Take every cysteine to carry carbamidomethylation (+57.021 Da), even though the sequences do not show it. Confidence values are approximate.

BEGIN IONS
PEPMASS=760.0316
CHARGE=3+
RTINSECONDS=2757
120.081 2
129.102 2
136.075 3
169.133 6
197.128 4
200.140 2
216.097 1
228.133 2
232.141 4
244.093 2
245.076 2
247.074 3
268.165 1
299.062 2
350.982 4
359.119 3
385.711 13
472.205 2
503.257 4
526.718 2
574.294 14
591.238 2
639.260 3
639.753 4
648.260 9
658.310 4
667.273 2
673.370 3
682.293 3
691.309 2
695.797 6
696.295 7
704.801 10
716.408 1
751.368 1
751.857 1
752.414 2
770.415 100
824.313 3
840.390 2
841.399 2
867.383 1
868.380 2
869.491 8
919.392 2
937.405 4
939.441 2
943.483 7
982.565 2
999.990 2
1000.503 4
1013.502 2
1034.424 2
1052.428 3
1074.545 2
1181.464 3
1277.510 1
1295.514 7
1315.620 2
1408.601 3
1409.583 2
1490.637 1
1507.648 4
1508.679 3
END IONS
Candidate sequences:
1. EEHQGENLDENLVPVAAAEGR isolated at M+1, probability 90%
PTMs: none
Elemental formula: C94H149N29O37
Theoretical neutral mass: 2276.0669 Da
Share of listed intensity explained: 80%
Protein match: E3 ubiquitin-protein ligase AMFR (AMFR, Q9UKV5)
Protein positions: 392-412
Taxon: Homo sapiens
Measured neutral mass: 2277.073 Da (M+1 peak)
Residues the ladder does not order: E1-N7, A17-E19, G20-R21
Annotation: 232.141 (y(2) +GR) | 503.257 (y(5) +AAE) | 574.294 (y(6) +A) | 673.370 (y(7) +V) | 770.415 (y(8) +P) | 385.711 (y(8)^2) | 869.491 (y(9) +V) | 982.565 (y(10) +L) | 824.313 (b(7)) | 937.405 (b(8) +L) | 1052.428 (b(9) +D) | 526.718 (b(9)^2) | 1181.464 (b(10) +E) | 591.238 (b(10)^2) | 1295.514 (b(11) +N) | 648.260 (b(11)^2) | 1408.601 (b(12) +L) | 704.801 (b(12)^2) | 1507.648 (b(13) +V) | 752.414 (y(8)-18) | 919.392 (b(8)-18) | 1034.424 (b(9)-18) | 1277.510 (b(11)-18) | 639.260 (b(11)-18^2) | 639.753 (b(11)-17^2) | 695.797 (b(12)-18^2) | 696.295 (b(12)-17^2) | 1490.637 (b(13)-17) | 169.133 (internal VP-28) | 197.128 (internal VP) | 200.140 (internal NL-28) | 216.097 (internal EN-28) | 228.133 (internal NL) | 244.093 (internal EN) | 245.076 (internal DE) | 268.165 (internal PVA) | 359.119 (internal DEN) | 472.205 (internal ENLD)

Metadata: Sample origin: Homo sapiens. The digest was prepared with trypsin. The data were collected using HCD fragmentation.